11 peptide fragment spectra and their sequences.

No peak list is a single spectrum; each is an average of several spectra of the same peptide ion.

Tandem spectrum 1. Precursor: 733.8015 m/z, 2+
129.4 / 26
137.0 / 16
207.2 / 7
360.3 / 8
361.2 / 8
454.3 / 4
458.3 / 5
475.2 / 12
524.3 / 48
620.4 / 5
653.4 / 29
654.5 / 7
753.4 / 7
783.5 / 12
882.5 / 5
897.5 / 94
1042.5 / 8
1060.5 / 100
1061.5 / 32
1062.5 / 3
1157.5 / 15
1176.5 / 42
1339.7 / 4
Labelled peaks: 524.3 (y4) | 653.4 (y5) | 897.5 (y7) | 1060.5 (y8) | 1042.5 (y8-H2O) | 1157.5 (y9-H2O) | 654.5 (y5 M+1) | 1061.5 (y8 M+1)
Matches:
1. AGYDYDEETFEK, fairly confident
Calculated monoisotopic mass: 1465.5885 Da; Share of listed intensity explained: 67%; Cleavages seen: 4 of 11

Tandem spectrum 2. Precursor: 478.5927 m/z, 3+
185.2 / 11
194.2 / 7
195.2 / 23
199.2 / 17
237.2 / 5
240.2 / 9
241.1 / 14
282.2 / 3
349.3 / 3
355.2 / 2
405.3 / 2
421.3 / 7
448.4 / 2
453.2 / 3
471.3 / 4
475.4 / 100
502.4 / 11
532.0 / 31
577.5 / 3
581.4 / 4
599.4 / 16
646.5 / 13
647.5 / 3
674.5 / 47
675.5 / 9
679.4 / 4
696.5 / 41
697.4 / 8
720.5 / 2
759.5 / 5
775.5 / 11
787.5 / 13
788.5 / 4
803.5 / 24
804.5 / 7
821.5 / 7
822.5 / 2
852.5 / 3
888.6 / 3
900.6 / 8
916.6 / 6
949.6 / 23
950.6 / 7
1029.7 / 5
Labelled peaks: 405.3 (y3) | 502.4 (y4) | 599.4 (y5) | 696.5 (y6) | 852.5 (y7) | 949.6 (y8) | 475.4 (y8++) | 532.0 (y9++) | 1029.7 (b9) | 581.4 (y5-H2O) | 679.4 (y6-NH3) | 241.1 (b2-H2O) | 720.5 (b6-H2O) | 697.4 (y6 M+1) | 950.6 (y8 M+1)
Matches:
1. EELLPRPPPEEK, confident
Calculated monoisotopic mass: 1432.7562 Da; Share of listed intensity explained: 51%; Cleavages seen: 7 of 11

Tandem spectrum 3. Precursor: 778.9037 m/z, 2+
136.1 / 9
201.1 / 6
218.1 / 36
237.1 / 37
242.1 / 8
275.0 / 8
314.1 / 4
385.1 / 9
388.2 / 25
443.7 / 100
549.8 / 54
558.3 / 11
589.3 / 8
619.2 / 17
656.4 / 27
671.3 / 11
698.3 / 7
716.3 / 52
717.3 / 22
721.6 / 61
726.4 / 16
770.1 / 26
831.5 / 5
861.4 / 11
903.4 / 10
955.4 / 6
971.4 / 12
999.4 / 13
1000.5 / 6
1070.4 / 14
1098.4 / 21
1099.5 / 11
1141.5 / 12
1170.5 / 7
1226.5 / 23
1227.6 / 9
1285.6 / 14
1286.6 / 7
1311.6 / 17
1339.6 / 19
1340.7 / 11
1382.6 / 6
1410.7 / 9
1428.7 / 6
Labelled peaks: 218.1 (y2) | 388.2 (y4) | 558.3 (y6) | 671.3 (y7) | 831.5 (y8) | 1285.6 (y12) | 721.6 (y13++) | 589.3 (b5) | 726.4 (b6) | 443.7 (b7++) | 999.4 (b8) | 1098.4 (b9) | 549.8 (b9++) | 1226.5 (b11) | 1339.6 (b12) | 1410.7 (b13) | 201.1 (y2-NH3) | 314.1 (y3-NH3) | 1170.5 (y11-H2O) | 698.3 (a6) | 971.4 (a8) | 1141.5 (a10) | 1311.6 (a12) | 1382.6 (a13) | 770.1 (prec-H2O++) | 136.1 (imm(Y)) | 1000.5 (b8 M+1) | 1099.5 (b9 M+1) | 1227.6 (b11 M+1) | 1286.6 (y12 M+1) | 1340.7 (b12 M+1)
Matches:
1. DRPYGHC[+57.0215]LVAGLAK, confident
Calculated monoisotopic mass: 1555.7929 Da; Share of listed intensity explained: 72%; Cleavages seen: 11 of 13

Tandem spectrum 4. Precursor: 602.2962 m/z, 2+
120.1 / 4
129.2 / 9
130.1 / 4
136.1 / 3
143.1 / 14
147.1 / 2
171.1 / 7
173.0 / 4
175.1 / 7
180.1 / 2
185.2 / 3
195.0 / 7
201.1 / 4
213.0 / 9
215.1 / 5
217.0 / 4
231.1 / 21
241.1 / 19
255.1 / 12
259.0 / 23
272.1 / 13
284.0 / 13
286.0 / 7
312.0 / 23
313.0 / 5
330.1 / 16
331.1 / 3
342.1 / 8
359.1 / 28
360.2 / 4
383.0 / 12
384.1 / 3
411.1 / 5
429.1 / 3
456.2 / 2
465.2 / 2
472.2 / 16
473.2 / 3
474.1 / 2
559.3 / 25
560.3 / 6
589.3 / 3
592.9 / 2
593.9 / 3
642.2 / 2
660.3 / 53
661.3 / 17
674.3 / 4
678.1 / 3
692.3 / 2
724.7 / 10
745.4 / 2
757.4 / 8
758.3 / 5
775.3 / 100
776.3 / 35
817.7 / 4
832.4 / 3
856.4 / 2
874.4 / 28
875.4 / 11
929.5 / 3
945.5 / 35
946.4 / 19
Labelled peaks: 175.1 (y1) | 272.1 (y2) | 359.1 (y3) | 472.2 (y4) | 559.3 (y5) | 660.3 (y6) | 775.3 (y7) | 874.4 (y8) | 945.5 (y9) | 259.0 (b2) | 330.1 (b3) | 429.1 (b4) | 255.1 (y2-NH3) | 342.1 (y3-NH3) | 642.2 (y6-H2O) | 757.4 (y7-H2O) | 856.4 (y8-H2O) | 241.1 (b2-H2O) | 312.0 (b3-H2O) | 411.1 (b4-H2O) | 231.1 (a2) | 360.2 (y3 M+1) | 560.3 (y5 M+1) | 661.3 (y6 M+1) | 776.3 (y7 M+1) | 875.4 (y8 M+1) | 946.4 (y9 M+1)
Matches:
1. EEAVDTSISPR, confident
Calculated monoisotopic mass: 1202.5779 Da; Share of listed intensity explained: 75%; Cleavages seen: 9 of 10

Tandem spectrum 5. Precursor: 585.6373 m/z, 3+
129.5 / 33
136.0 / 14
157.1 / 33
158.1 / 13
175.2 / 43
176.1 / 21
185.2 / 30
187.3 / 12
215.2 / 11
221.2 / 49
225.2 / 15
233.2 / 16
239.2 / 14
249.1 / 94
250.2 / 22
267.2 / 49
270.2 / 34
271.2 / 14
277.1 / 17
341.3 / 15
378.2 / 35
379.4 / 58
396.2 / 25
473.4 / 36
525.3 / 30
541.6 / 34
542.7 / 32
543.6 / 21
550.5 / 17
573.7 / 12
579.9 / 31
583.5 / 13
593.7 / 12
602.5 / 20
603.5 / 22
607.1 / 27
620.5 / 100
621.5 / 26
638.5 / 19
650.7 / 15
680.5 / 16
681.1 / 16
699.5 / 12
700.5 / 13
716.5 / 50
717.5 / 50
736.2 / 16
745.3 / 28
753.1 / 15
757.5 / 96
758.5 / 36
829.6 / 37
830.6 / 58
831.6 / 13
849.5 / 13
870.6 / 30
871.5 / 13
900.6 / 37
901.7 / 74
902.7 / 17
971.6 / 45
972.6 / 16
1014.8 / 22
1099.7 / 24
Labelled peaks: 175.2 (y1) | 473.4 (y4) | 620.5 (y5) | 757.5 (y6) | 870.6 (y7) | 971.6 (y8) | 1099.7 (y9) | 550.5 (y9++) | 607.1 (y10++) | 680.5 (y11++) | 745.3 (y12++) | 267.2 (b2) | 396.2 (b3) | 157.1 (y1-H2O) | 270.2 (y2-H2O) | 341.3 (y3-H2O) | 602.5 (y5-H2O) | 249.1 (b2-H2O) | 378.2 (b3-H2O) | 525.3 (b4-H2O) | 638.5 (b5-H2O) | 239.2 (a2) | 379.4 (y6++ or b9+++) | 579.9 (prec-H2O+++) | 621.5 (y5 M+1) | 758.5 (y6 M+1) | 871.5 (y7 M+1) | 972.6 (y8 M+1)
Matches:
1. EHEFLQTLHFNAIR, confident
Calculated monoisotopic mass: 1753.8900 Da; Share of listed intensity explained: 54%; Cleavages seen: 10 of 13

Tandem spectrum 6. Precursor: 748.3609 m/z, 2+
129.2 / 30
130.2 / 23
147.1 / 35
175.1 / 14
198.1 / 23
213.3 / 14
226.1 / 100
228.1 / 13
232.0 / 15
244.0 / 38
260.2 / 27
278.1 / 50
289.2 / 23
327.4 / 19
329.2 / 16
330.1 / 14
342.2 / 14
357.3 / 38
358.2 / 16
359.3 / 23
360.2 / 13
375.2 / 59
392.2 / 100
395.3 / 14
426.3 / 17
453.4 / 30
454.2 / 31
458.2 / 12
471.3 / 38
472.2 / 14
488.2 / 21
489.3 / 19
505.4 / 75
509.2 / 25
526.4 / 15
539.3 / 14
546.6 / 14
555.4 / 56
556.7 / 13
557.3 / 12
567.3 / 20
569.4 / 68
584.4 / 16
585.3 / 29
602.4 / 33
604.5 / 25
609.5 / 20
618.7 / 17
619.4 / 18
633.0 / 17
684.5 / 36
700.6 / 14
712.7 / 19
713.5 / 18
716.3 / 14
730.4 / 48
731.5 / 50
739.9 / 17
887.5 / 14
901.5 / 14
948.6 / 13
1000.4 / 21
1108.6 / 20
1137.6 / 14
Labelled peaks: 147.1 (y1) | 260.2 (y2) | 359.3 (y3) | 609.5 (y5) | 948.6 (y8) | 1108.6 (y9) | 604.5 (y10++) | 633.0 (y11++) | 232.0 (b2) | 289.2 (b3) | 887.5 (b8) | 1000.4 (b9) | 1137.6 (b10) | 569.4 (b10++) | 129.2 (y1-H2O) | 342.2 (y3-NH3)
Matches:
1. AC[+57.0215]GVC[+57.0215]HSDLHVLK, confident
Calculated monoisotopic mass: 1494.7072 Da; Share of listed intensity explained: 22%; Cleavages seen: 9 of 12

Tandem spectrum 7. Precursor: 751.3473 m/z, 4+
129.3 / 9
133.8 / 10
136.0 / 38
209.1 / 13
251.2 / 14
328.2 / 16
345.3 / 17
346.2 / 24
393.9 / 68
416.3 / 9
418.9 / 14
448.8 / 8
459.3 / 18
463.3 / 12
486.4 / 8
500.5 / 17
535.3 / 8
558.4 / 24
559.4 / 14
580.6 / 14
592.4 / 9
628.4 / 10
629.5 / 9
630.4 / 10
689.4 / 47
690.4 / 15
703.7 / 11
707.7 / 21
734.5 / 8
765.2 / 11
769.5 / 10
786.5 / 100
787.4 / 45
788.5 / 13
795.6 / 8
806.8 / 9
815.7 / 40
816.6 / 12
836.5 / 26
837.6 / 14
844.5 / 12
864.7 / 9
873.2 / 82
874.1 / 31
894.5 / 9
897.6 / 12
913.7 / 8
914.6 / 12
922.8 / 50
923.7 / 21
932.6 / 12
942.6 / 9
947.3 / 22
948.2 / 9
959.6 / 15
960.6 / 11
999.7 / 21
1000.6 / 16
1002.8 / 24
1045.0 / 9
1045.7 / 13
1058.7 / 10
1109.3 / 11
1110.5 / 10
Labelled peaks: 463.3 (y4) | 592.4 (y5) | 689.4 (y6) | 345.3 (y6++) | 786.5 (y7) | 393.9 (y7++) | 914.6 (y8) | 707.7 (y12++) | 765.2 (y13++) | 815.7 (y14++) | 873.2 (y15++) | 922.8 (y16++) | 1002.8 (y17++) | 209.1 (b2) | 346.2 (b3) | 459.3 (b4) | 558.4 (b5) | 836.5 (b7) | 418.9 (b7++) | 500.5 (b8++) | 580.6 (b9++) | 795.6 (b13++) | 947.3 (b15++) | 1109.3 (b18++) | 328.2 (b3-H2O) | 136.0 (imm(Y)) | 690.4 (y6 M+1) | 787.4 (y7 M+1) | 837.6 (b7 M+1)
Matches:
1. AHHLVYDYC[+57.0215]VDTDRFPVQPPEC[+57.0215]AGR, confident
Calculated monoisotopic mass: 3001.3599 Da; Share of listed intensity explained: 67%; Cleavages seen: 17 of 24

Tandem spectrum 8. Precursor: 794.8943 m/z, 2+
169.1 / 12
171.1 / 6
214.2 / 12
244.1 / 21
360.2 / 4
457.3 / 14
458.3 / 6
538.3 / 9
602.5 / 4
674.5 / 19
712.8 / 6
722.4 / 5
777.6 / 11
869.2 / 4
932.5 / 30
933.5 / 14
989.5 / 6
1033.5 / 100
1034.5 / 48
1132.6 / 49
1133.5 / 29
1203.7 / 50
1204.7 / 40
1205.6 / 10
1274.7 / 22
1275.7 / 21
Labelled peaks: 674.5 (y6) | 932.5 (y8) | 1033.5 (y9) | 1132.6 (y10) | 1203.7 (y11) | 602.5 (y11++) | 1274.7 (y12) | 214.2 (b3) | 457.3 (b6) | 538.3 (b7-H2O) | 933.5 (y8 M+1) | 1034.5 (y9 M+1) | 1133.5 (y10 M+1) | 1204.7 (y11 M+1) | 1275.7 (y12 M+1)
Matches:
1. AAATAAVTEELEAEGR, fairly confident
Calculated monoisotopic mass: 1587.7740 Da; Share of listed intensity explained: 83%; Cleavages seen: 7 of 15

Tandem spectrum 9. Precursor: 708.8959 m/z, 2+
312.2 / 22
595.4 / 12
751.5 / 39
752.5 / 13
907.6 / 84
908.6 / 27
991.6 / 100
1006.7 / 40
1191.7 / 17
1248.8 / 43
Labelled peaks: 751.5 (y7) | 907.6 (y9) | 1006.7 (y10) | 1191.7 (y13) | 1248.8 (y14) | 312.2 (a5) | 752.5 (y7 M+1) | 908.6 (y9 M+1)
Matches:
1. APGGGAVGVYLGITGK, fairly confident
Calculated monoisotopic mass: 1415.7773 Da; Share of listed intensity explained: 72%; Cleavages seen: 5 of 15

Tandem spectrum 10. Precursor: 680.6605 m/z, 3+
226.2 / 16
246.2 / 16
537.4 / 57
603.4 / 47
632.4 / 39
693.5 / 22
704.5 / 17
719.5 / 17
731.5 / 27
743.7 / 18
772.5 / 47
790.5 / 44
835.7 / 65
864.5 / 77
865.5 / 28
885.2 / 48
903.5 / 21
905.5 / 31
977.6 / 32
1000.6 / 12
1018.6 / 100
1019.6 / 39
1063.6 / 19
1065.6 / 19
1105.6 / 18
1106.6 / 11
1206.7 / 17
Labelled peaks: 537.4 (y4) | 864.5 (y7) | 977.6 (y8) | 1206.7 (y11) | 835.7 (y16++) | 905.5 (b10) | 1063.6 (b12) | 632.4 (b19+++) | 731.5 (y6-H2O) | 246.2 (a3) | 743.7 (y14++ or b16-H2O++) | 865.5 (y7 M+1)
Matches:
1. DASPPSHAAAASLDPDFDKK, fairly confident
Calculated monoisotopic mass: 2038.9596 Da; Share of listed intensity explained: 47%; Cleavages seen: 7 of 19

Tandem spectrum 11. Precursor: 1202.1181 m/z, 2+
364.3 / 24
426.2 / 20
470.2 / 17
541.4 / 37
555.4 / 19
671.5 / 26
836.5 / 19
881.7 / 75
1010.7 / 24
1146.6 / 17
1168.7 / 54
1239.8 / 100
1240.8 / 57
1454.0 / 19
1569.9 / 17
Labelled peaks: 671.5 (y6) | 881.7 (y8) | 1010.7 (y9) | 1168.7 (y11) | 1239.8 (y12) | 1454.0 (y14) | 555.4 (y5-NH3) | 1146.6 (b11-H2O) | 364.3 (a3) | 1240.8 (y12 M+1)
Matches:
1. DIYEADGADTIAASEPLVVLVNK, fairly confident
Calculated monoisotopic mass: 2402.2217 Da; Share of listed intensity explained: 79%; Cleavages seen: 6 of 22

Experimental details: Sample source (organism): Zea mays. Fragmentation = HCD. Fragment masses are of low resolution, good to about 0.5 m/z.